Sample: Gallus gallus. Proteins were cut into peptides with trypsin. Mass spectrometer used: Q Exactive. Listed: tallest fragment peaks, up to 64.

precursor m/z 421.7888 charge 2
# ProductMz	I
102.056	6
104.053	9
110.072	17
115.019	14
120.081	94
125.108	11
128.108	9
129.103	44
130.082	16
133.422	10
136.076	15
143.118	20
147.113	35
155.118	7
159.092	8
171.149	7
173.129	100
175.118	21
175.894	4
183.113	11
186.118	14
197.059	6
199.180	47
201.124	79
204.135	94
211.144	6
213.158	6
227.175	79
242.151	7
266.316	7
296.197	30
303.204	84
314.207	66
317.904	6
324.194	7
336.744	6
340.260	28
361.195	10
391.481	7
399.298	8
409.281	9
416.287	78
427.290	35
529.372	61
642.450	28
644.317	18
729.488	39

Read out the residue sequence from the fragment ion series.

Converting the precursor at m/z 421.7888 (2+) to neutral mass gives 841.563 Da.

y-ion series, C-terminus onward, starting at 19.018 (water plus a proton):
y1 147.113: +128.095 = K
y2 204.135: +57.022 = G
y3 303.204: +99.069 = V
y4 416.287: +113.083 = L/I
y5 529.372: +113.085 = L/I
y6 642.450: +113.078 = L/I
y7 729.488: +87.038 = S
The whole peptide (MH+) lies 113.08 above the last y ion, matching L/I

Reading the b ions from the N-terminus, with a proton (1.007) as the start:
b2 201.124: +200.117 = a mass that would fit L/I + S, or T + V
b3 314.207: +113.083 = L/I
b4 427.290: +113.083 = L/I

The peptide LSIILVGK is the match, with a theoretical mass of 841.564 Da. The ladders do not distinguish L from I.

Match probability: 99%
Marked peaks:
129.10  y1-H2O+
147.11  y1+
173.13  a2+
183.11  b2-H2O+
199.18  II-CO internal
201.12  b2+
204.14  y2+
213.16  LV internal
227.18  II internal
296.20  b3-H2O+
303.20  y3+
314.21  b3+
340.26  IIL internal
399.30  a4+
409.28  b4-H2O+
416.29  y4+
427.29  b4+
529.37  y5+
642.45  y6+
729.49  y7+